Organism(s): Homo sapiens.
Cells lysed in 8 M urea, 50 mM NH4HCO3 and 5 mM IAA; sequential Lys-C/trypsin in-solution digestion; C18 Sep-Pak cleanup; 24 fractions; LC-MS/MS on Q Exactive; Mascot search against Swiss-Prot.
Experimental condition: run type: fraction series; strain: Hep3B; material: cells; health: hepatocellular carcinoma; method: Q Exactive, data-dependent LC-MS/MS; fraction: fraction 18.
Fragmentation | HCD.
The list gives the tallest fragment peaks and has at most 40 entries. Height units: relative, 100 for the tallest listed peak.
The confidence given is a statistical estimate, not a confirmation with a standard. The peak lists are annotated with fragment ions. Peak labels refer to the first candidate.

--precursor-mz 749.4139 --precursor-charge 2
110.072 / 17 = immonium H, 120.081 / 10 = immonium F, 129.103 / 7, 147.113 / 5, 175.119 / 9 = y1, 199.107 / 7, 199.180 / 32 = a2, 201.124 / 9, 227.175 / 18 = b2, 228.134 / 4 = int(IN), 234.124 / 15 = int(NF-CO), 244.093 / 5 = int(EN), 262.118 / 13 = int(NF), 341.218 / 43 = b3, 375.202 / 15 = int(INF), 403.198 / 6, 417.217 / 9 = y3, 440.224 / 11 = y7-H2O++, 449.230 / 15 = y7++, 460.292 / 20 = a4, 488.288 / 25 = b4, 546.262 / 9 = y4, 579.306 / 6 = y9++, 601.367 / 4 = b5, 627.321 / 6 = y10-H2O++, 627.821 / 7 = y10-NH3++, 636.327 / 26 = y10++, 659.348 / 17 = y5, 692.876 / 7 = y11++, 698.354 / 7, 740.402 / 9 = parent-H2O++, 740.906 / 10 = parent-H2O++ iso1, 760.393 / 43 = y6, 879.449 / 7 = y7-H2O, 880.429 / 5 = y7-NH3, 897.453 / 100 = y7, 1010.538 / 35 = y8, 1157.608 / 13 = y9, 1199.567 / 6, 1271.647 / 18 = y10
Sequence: LINFIHTLENQR [99%]
Mods: none | Formula: C67H108N20O19 | Monoisotopic mass: 1496.8100 Da | Mass error: +2.2 ppm | Bonds covered: 10 of 11 | From protein: Plexin-B2 (PLXNB2, O15031) | Location: 1329-1340 | Taxon: Homo sapiens | Neutral mass: 1496.813 Da | Order taken from the database: N10-Q11